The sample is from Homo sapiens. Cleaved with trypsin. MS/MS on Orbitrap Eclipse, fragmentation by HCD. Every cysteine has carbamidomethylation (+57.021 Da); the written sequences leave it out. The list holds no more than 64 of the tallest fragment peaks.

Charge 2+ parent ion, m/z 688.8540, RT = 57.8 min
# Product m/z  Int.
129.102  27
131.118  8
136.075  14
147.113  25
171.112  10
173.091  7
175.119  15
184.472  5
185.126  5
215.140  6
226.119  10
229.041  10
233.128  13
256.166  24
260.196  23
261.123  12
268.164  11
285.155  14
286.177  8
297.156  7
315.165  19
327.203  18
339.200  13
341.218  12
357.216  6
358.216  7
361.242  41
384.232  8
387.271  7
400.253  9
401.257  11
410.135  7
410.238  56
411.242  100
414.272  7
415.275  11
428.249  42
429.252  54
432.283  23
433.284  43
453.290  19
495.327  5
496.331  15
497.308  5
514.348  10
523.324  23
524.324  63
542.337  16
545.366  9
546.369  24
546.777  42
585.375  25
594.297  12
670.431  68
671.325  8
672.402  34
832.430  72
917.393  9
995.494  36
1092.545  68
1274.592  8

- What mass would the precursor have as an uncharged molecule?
  The value is 1375.693 Da, the product of (m/z − 1.00728) and 2.

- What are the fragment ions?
  175.119 (y1 +R) | 387.271 (y3 +LV) | 585.375 (y5 +PT) | 672.402 (y6 +S) | 832.430 (y7 +C) | 995.494 (y8 +Y) | 1092.545 (y9 +P) | 546.777 (y9^2) | 171.112 (b2 +LG) | 285.155 (b3 +N) | 136.075 (Imm-Y)

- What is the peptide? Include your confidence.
  LGNPYCSPTLVR (prob. 0.99)

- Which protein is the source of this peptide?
  SH2 domain-containing protein 5 (SH2D5, Q6ZV89), residues 225 to 236.

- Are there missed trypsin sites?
  No missed sites.